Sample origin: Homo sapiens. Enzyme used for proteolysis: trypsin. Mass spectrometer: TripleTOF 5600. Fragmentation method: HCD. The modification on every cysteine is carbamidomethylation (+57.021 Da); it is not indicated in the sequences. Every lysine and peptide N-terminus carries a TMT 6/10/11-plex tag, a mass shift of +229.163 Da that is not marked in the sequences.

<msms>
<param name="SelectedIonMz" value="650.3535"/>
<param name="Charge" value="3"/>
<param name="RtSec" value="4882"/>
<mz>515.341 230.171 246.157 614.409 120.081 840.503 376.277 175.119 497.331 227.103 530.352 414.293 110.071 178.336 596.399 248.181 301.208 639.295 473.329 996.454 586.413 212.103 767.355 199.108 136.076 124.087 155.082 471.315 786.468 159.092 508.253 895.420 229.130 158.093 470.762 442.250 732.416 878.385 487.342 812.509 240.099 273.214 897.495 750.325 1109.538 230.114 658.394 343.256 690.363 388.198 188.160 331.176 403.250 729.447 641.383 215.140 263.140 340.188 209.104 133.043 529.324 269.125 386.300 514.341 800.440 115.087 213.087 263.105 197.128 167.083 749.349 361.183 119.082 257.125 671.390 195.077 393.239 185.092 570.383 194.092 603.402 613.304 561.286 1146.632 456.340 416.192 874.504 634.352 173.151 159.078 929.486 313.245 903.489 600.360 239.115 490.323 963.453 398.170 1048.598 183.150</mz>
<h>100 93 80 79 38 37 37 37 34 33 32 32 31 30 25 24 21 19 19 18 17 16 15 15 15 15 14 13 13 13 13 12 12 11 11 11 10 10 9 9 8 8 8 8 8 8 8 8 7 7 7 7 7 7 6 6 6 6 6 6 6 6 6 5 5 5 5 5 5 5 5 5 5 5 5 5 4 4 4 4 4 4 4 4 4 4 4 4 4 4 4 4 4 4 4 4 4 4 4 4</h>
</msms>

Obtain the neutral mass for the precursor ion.
That works out to 1948.039 Da: (m/z − 1.00728) × 3.

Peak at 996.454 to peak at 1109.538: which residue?
They sit 113.084 apart, and that matches leucine or isoleucine (L/I) (residue mass 113.084).

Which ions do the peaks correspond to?
175.119 [y1] | 246.157 [y2] | 361.183 [y3] | 508.253 [y4] | 639.295 [y5] | 767.355 [y6] | 895.420 [y7] | 996.454 [y8] | 1109.538 [y9] | 301.208 [b1] | 414.293 [b2] | 515.341 [b3] | 614.409 [b4] | 840.503 [b6] | 158.093 [y1-NH3] | 229.130 [y2-NH3] | 749.349 [y6-H2O] | 750.325 [y6-NH3] | 878.385 [y7-NH3] | 497.331 [b3-H2O] | 596.399 [b4-H2O] | 273.214 [a1] | 386.300 [a2] | 487.342 [a3] | 586.413 [a4] | 812.509 [a6] | 197.128 [internal VP] | 199.108 [internal PE-CO] | 212.103 [internal TQ-H2O] | 215.140 [internal LT] | 227.103 [internal PE] | 230.114 [internal TQ] | 257.125 [internal QQ] | 263.105 [internal FD] | 340.188 [internal PEL] | 120.081 [imm. F] | 230.171 [intact tag]

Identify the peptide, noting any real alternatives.
ALTVPELTQQMFDAR 99%

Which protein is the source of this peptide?
Tubulin beta-6 chain (TUBB6, Q9BUF5), residues 283 to 297.

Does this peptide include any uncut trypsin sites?
No site was missed.